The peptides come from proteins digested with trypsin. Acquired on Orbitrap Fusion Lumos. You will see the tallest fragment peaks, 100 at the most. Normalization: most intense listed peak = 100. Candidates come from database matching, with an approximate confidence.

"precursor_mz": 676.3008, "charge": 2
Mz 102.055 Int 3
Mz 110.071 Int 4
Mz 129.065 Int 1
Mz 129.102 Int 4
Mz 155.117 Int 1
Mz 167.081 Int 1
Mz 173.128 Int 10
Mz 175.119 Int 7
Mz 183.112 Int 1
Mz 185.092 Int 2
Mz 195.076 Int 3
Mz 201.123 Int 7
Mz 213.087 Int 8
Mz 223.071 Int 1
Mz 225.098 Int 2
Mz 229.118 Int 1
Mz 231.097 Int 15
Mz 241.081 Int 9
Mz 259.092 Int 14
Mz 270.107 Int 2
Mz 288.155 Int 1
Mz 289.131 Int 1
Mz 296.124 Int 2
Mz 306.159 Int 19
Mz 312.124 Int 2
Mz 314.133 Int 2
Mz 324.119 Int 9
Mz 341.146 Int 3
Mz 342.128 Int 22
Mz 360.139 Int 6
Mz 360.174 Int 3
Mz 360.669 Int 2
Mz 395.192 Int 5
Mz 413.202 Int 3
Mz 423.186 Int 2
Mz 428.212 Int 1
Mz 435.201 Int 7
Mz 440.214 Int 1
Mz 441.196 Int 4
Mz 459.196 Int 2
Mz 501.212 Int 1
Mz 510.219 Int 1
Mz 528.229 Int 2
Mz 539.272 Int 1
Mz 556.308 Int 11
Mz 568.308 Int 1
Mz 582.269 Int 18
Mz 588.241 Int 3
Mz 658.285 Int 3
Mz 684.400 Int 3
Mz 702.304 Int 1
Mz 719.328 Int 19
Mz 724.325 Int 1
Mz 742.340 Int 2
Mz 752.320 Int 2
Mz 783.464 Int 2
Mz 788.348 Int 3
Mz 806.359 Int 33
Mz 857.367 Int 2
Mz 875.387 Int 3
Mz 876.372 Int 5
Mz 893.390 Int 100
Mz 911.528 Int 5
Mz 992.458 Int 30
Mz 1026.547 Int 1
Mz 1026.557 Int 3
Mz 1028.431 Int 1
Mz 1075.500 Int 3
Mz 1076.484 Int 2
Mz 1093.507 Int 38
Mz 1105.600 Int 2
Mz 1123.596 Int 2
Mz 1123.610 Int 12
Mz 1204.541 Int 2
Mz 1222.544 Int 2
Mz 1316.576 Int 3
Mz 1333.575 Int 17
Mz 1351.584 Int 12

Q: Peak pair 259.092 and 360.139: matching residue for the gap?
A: The gap is 101.047, which matches threonine (T), residue mass 101.048.

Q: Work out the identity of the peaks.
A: {"y1": 175.12, "y2": 306.16, "y3": 435.20, "y4": 582.27, "y5": 719.33, "y6": 806.36, "y7": 893.39, "y8": 992.46, "y9": 1093.51, "y10": 1222.54, "b2": 259.09, "b3": 360.14, "y2-NH3": 289.13, "y5-NH3": 702.30, "y6-H2O": 788.35, "y7-H2O": 875.39, "y7-NH3": 876.37, "y9-H2O": 1075.50, "y9-NH3": 1076.48, "y10-H2O": 1204.54, "b2-H2O": 241.08, "b3-H2O": 342.13, "b4-H2O": 441.20, "b5-H2O": 528.23, "b7-H2O": 752.32, "b9-H2O": 1028.43, "a1": 102.06, "a2": 231.10, "precursor": 1351.58, "int. TV-CO": 173.13, "int. TV-H2O": 183.11, "int. TV": 201.12, "int. SH": 225.10, "int. TVS": 288.16, "int. SSHF": 459.20, "int. SHFE": 501.21, "immonium H": 110.07}

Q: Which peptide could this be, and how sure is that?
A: EETVSSHFEMR (prob. 0.99)

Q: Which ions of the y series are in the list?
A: y1, y2, y3, y4, y5, y6, y7, y8, y9 and y10.

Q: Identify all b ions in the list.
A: b2 and b3.

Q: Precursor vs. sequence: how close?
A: The error is -0.3 ppm, given a calculated m/z of 676.3010.

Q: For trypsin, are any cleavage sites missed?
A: It has none.